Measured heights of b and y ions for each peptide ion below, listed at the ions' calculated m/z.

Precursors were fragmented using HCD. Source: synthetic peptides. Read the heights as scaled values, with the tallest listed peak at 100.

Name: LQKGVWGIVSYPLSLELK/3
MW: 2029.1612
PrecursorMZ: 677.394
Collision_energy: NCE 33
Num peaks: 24
147.11 6 y1+
242.15 9 b2+
260.20 7 y2+
385.22 4 b7++
389.24 5 y3+
400.25 26 y7++
427.27 1 b4+
441.76 7 b8++
481.78 5 y8++
491.30 2 b9++
502.32 6 y4+
526.33 7 b5+
534.81 2 b10++
589.36 19 y5+
702.44 10 y6+
712.41 6 b6+
769.44 23 b7+
799.49 100 y7+
882.52 22 b8+
962.56 16 y8+
981.59 3 b9+
1049.59 34 y9+
1068.62 3 b10+
1148.66 9 y10+

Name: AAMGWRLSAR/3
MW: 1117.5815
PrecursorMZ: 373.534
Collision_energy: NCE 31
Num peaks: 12
143.08 12 b2+
175.12 20 y1+
246.16 2 y2+
274.12 2 b3+
301.69 2 y5++
333.19 6 y3+
394.73 5 y6++
423.24 63 y7++
446.27 15 y4+
488.76 100 y8++
524.28 51 y9++
873.44 2 b8+

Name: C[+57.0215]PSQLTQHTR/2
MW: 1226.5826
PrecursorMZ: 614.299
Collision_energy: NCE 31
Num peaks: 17
175.12 20 y1+
258.09 29 b2+
276.17 23 y2+
345.12 31 b3+
413.23 33 y3+
442.24 4 y7++
473.18 23 b4+
485.76 44 y8++
534.28 96 y9++
541.28 33 y4+
586.27 6 b5+
642.33 100 y5+
755.42 76 y6+
815.37 5 b7+
883.47 43 y7+
970.51 72 y8+
1067.56 15 y9+

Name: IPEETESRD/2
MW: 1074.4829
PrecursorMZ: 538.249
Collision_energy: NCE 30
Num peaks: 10
211.14 3 b2+
340.19 1 b3+
377.18 4 y3+
471.73 1 b8++
481.71 100 y8++
506.22 2 y4+
607.27 5 y5+
736.31 12 y6+
865.35 15 y7+
962.41 12 y8+

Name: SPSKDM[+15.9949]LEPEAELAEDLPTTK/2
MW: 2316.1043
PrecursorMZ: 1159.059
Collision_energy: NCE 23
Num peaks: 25
400.22 15 b4+
446.26 49 y4+
515.25 11 b5+
559.34 42 y5+
662.28 9 b6+
674.37 11 y6+
775.37 25 b7+
803.41 11 y7+
874.45 11 y8+
904.41 100 b8+
987.54 13 y9+
1023.50 13 y18++
1067.02 42 y19++
1086.01 15 b20++
1116.58 5 y10+
1130.50 7 b10+
1201.54 11 b11+
1330.58 13 b12+
1413.71 93 y13+
1542.75 20 y14+
1643.75 7 b15+
1758.77 35 b16+
1802.87 7 y16+
1871.86 27 b17+
1917.90 9 y17+

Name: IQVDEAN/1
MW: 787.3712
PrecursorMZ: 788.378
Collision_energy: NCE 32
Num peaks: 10
133.06 7 y1+
204.10 10 y2+
242.15 100 b2+
333.14 3 y3+
341.22 16 b3+
448.17 3 y4+
456.25 13 b4+
547.24 8 y5+
585.29 5 b5+
656.33 3 b6+

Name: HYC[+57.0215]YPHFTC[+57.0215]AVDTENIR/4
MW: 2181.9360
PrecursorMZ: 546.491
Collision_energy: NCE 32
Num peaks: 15
175.12 29 y1+
288.20 37 y2+
301.13 26 b2+
402.25 28 y3+
429.67 29 b6++
503.21 19 b7++
531.29 28 y4+
553.73 52 b8++
632.34 49 y5+
633.74 61 b9++
669.26 50 b10++
718.80 6 b11++
747.36 100 y6+
846.43 6 y7+
858.34 13 b6+

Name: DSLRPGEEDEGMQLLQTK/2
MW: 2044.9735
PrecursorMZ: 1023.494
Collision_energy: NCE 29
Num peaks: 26
147.11 27 y1+
248.16 87 y2+
376.22 61 y3+
472.25 61 b4+
489.30 64 y4+
593.25 20 b11++
602.39 32 y5+
658.77 29 b12++
722.80 85 b13++
730.45 12 y6+
755.37 15 b7+
779.35 74 b14++
787.87 17 y14++
835.89 15 b15++
884.41 19 b8+
899.92 9 b16++
918.51 15 y8+
950.44 18 b17++
965.98 100 y17++
999.44 54 b9+
1047.55 38 y9+
1128.48 27 b10+
1185.50 31 b11+
1316.54 35 b12+
1444.60 27 b13+
1557.68 15 b14+

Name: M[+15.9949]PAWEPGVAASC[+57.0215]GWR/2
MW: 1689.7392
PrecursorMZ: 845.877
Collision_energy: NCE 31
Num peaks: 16
175.12 5 y1+
245.10 24 b2+
316.13 21 b3+
502.21 6 b4+
530.75 9 y10++
631.25 10 b5+
665.28 3 y5+
736.32 7 y6+
772.36 1 y14++
807.36 12 y7+
906.43 1 y8+
963.45 5 y9+
1060.50 100 y10+
1189.54 24 y11+
1375.62 24 y12+
1446.66 5 y13+

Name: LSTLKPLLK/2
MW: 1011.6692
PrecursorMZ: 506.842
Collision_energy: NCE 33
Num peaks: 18
147.11 46 y1+
201.12 25 b2+
260.20 19 y2+
302.17 7 b3+
356.26 6 y6++
373.28 3 y3+
406.78 35 y7++
415.26 3 b4+
450.30 69 y8++
470.33 100 y4+
543.35 3 b5+
598.43 41 y5+
640.40 8 b6+
711.51 29 y6+
753.49 20 b7+
812.56 44 y7+
866.57 7 b8+
899.59 42 y8+

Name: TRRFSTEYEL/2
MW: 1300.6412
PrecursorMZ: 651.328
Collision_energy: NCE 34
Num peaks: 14
132.10 18 y1+
258.16 5 b2+
261.14 8 y2+
324.68 4 b5++
375.21 5 b6++
414.26 8 b3+
424.21 4 y3+
439.73 100 b7++
521.26 28 b8++
561.33 2 b4+
585.78 85 b9++
600.80 6 y9++
878.45 4 b7+
1044.50 9 y8+